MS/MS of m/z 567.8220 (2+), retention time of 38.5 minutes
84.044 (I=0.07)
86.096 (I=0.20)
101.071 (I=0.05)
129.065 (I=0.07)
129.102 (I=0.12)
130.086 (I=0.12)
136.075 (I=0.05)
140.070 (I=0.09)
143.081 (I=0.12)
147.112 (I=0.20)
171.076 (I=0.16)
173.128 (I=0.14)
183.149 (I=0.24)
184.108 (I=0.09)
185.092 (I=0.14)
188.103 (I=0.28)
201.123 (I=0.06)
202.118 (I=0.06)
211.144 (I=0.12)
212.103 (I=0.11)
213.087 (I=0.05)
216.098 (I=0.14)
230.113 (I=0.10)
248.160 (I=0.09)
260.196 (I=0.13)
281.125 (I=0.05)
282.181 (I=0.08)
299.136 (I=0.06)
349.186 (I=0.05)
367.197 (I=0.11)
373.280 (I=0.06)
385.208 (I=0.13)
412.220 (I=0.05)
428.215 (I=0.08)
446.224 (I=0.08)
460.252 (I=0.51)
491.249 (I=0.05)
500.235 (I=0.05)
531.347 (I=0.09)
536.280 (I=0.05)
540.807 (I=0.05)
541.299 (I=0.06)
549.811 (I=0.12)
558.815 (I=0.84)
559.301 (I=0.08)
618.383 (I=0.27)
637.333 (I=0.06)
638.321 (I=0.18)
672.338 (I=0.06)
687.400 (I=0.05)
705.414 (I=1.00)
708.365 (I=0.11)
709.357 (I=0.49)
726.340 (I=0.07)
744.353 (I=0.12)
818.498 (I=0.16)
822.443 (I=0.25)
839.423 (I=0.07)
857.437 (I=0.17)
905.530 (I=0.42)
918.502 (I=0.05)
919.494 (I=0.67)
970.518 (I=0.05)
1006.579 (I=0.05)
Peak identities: immonium Q-NH3 at 84.044, immonium L/I at 86.096, a1 at 101.071, y1-H2O at 129.102, y1-NH3 at 130.086, y1 at 147.112, SI-CO internal at 173.128, SI internal at 201.123, a2 at 202.118, b2-H2O at 212.103, b2-NH3 at 213.087, b2 at 230.113, y2 at 260.196, b3-H2O at 299.136, y3 at 373.280, b4-H2O at 412.220, b5-NH3 at 500.235, y5 at 531.347, parent-H2O(2+) at 558.815, y6 at 618.383, y7-H2O at 687.400, y7 at 705.414, b8-H2O at 744.353, y8 at 818.498, b9-H2O at 857.437, y9 at 905.530, b10-H2O at 970.518, y10 at 1006.579
Proposed peptides:
1. QTSISSGTLIK: 99%
PTMs: none
Monoisotopic mass: 1133.6292 Da
Precursor error: +0.2 ppm
Explained intensity: 49%
Bonds covered: 9 of 10
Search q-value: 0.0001
Precursor neutral mass: 1133.629 Da
Order taken from the database: G7-T8

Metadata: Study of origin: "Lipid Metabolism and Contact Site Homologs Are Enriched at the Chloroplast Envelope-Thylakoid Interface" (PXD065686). The analysed material came from Lathyrus oleraceus. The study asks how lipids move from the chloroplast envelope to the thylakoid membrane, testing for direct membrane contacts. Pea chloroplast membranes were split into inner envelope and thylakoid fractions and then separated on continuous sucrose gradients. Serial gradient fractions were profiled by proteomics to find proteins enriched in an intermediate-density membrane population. Conditions of this sample: material: chloroplast membrane fraction; extract: sucrose gradient membrane fraction, in-gel tryptic digest. The sample was digested using trypsin. Instrument for these spectra: Orbitrap Eclipse.